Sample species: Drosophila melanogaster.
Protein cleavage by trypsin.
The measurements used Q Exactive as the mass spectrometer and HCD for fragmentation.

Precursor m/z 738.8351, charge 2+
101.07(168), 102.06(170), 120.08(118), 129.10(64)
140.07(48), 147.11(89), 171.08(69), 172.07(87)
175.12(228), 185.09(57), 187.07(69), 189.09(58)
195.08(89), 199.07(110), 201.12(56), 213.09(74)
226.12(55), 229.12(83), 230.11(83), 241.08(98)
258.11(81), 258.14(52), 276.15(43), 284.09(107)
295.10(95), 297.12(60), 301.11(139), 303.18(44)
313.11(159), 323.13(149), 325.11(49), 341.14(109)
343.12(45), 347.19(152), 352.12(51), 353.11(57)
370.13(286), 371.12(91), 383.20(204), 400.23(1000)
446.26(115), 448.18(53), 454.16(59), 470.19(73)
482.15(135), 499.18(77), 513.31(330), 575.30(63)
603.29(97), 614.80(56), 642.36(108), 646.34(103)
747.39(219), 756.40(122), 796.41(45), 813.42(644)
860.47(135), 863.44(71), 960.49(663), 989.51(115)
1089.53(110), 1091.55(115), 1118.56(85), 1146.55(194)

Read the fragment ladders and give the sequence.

Precursor record: m/z 738.8351 | charge 2+ | neutral mass 1475.656 Da.

The y series is read from the C-terminus and starts from water plus a proton (19.018):
y1 175.12: +156.10 = R
y2 303.18: +128.06 = Q
y3 400.23: +97.05 = P
y4 513.31: +113.08 = L/I
y5 642.36: +129.05 = E
y6 756.40: +114.04 = N
y7 813.42: +57.02 = G
y8 960.49: +147.07 = F
y9 1089.53: +129.04 = E
y10 1146.55: +57.02 = G
Step from the final y ion to the whole peptide (MH+): 330.11 = residues not identified by this step

That gives (330.11 Da)GEFGNELPQR; these steps do not settle the rest. Mass does not tell L from I, so L stands for either.

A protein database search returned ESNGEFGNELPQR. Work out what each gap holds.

330.11 Da is ESN, whose residues add up to 330.118.
The whole peptide comes to 1475.664 Da, against 1475.656 measured.

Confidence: fairly high, 90%
Interpreted peaks: 101.07 -> imm(Q); 102.06 -> a1; 120.08 -> imm(F); 172.07 -> internal NG; 175.12 -> y1; 187.07 -> internal GE; 189.09 -> a2; 199.07 -> b2-H2O; 226.12 -> internal PQ; 301.11 -> internal NGE; 303.18 -> y2; 313.11 -> b3-H2O; 370.13 -> b4-H2O; 371.12 -> b4-NH3; 383.20 -> y3-NH3; 400.23 -> y3; 448.18 -> internal NGEF; 499.18 -> b5-H2O; 513.31 -> y4; 642.36 -> y5; 756.40 -> y6; 813.42 -> y7; 960.49 -> y8; 1089.53 -> y9; 1146.55 -> y10